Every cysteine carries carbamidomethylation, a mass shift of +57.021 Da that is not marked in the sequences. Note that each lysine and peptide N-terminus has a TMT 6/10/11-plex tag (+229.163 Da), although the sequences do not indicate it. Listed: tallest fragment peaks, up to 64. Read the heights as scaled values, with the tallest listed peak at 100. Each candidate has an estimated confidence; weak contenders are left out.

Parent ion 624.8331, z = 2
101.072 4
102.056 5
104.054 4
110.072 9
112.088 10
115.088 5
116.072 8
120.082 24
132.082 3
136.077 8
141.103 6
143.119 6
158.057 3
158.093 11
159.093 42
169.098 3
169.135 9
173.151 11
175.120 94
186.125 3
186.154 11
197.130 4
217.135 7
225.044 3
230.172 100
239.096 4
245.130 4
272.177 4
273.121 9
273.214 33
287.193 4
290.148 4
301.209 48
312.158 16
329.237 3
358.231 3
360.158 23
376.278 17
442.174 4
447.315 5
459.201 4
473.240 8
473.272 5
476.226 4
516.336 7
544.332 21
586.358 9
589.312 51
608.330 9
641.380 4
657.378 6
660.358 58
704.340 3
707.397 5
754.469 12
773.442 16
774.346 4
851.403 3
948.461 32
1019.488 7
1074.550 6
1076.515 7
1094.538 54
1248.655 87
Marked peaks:
y1 +R: 175.120
y2 +D: 290.148
y3 +W: 476.226
y4 +L: 589.312
y5 +D: 704.340
y6 +F: 851.403
y7 +P: 948.461
b1 +A: 301.209
b4 +PFD: 660.358
b5 +L: 773.442
b7 +WD: 1074.550
y1-NH3: 158.093
y2-NH3: 273.121
y3-NH3: 459.201
a1: 273.214
precursor: 1248.655
internal-PF-CO: 217.135
internal-PF: 245.130
internal-PFD: 360.158
internal-PFDL: 473.240
internal-PFDLWD: 774.346
imm. R-NH3: 112.088
imm. F: 120.082
imm. W: 159.093
tag ion: 230.172
First choice: APFDLWDR
Probability correct: 0.99
PTMs: only the fixed ones
Molecular formula: C56[13C]4H86N13[15N]O15
Mass error: +1.2 ppm
Intensity explained: 69%
Backbone bonds with an ion: 7 of 7
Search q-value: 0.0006
Protein: Chaperone protein HtpG (htpG, Q0K8D7)
Protein's organism: Cupriavidus necator
Measured neutral mass: 1247.652 Da
Stretches of unproven order: none

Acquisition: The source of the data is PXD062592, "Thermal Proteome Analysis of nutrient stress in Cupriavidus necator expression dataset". Species sampled: Cupriavidus necator H16. Sample details: strain: H16; material: cells. The peptides result from digestion with trypsin. Acquired on Q Exactive. Note that fragments of known charge are reported as if singly charged.